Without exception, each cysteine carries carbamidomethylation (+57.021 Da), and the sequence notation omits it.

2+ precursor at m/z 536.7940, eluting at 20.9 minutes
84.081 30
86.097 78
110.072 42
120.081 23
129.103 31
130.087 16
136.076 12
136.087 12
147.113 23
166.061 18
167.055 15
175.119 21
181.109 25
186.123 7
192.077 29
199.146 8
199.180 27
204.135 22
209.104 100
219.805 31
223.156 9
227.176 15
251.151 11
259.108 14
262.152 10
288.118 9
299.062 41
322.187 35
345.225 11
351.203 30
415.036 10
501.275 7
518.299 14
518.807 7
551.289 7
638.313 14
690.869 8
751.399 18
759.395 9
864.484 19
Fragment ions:
m/z 147.113: y1
m/z 204.135: y2
m/z 351.203: y3
m/z 551.289: y5
m/z 638.313: y6
m/z 751.399: y7
m/z 864.484: y8
m/z 501.275: y9^2+
m/z 209.104: b2
m/z 322.187: b3
m/z 129.103: y1-H2O
m/z 130.087: y1-NH3
m/z 186.123: y2-H2O
m/z 181.109: a2
m/z 199.180: int. LL-CO
m/z 223.156: int. HL-CO
m/z 227.176: int. LL
m/z 251.151: int. HL
m/z 288.118: int. SAE
m/z 84.081: imm K-NH3
m/z 86.097: imm L/I
m/z 110.072: imm H
m/z 120.081: imm F
Interpretation: AHLLSAEFGK
Confidence in the match: 99%
Molecular formula: C49H77N13O14; Monoisotopic mass: 1071.5713 Da; Error: +2.0 ppm; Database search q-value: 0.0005; Neutral mass: 1071.573 Da

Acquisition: Protein cleavage by trypsin. Instrument: Q Exactive HF (fragmentation by HCD).